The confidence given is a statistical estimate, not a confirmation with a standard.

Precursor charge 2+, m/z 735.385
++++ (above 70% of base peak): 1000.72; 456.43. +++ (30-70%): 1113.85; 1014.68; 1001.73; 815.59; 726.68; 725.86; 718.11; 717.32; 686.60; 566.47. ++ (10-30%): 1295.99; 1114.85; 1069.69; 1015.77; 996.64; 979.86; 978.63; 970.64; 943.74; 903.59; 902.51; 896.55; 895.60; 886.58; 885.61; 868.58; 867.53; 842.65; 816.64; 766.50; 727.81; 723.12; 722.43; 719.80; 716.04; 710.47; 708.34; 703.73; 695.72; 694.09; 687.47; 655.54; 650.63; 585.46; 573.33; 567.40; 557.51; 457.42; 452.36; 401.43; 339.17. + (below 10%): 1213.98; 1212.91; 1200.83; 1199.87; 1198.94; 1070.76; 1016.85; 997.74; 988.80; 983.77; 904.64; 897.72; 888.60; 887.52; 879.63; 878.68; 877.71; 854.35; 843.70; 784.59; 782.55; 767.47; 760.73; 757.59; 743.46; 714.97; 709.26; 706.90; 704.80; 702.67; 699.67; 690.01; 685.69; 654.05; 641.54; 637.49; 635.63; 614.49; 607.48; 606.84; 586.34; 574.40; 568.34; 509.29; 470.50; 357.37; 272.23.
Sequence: EQVIGQETEPALR (0.99)
Chemical formula: C62H104N18O23; Share of listed intensity explained: 46%; Bonds covered: 8 of 12; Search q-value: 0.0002; Order not fixed by the main ion series: E1-Q2, P10-R13
Identified fragments:
m/z 1000.72: y9+
m/z 456.43: y4+
m/z 815.59: y7+
m/z 726.68: parent-H2O++
m/z 1113.85: y10+
m/z 1001.73: y9+ iso1
m/z 1014.68: b9+
m/z 686.60: y6+
m/z 1015.77: b9+ iso1
m/z 766.50: b7-H2O+
m/z 557.51: y10++
m/z 885.61: b8+
m/z 996.64: b9-H2O+
m/z 943.74: y8+
m/z 585.46: y5+
m/z 687.47: y6+ iso1
m/z 816.64: y7+ iso1
m/z 868.58: b8-NH3+
m/z 1114.85: y10+ iso1
m/z 452.36: b4-H2O+
m/z 457.42: y4+ iso1
m/z 867.53: b8-H2O+
m/z 655.54: b6+
m/z 784.59: b7+
m/z 637.49: b6-H2O+
m/z 357.37: b3+
m/z 1212.91: y11+
m/z 470.50: b4+
m/z 1213.98: y11+ iso1

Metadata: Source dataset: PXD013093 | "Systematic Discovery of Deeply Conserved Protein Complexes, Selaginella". The sample comes from Selaginella moellendorffii. Conditions of this sample: run type: fraction series; material: green tissue; extract: native protein extract, size exclusion chromatography; fraction: SEC fraction 06. Proteolytic enzyme: trypsin. The mass spectrometer was Orbitrap Fusion Lumos. MS2 resolution: low (0.5 m/z tolerance).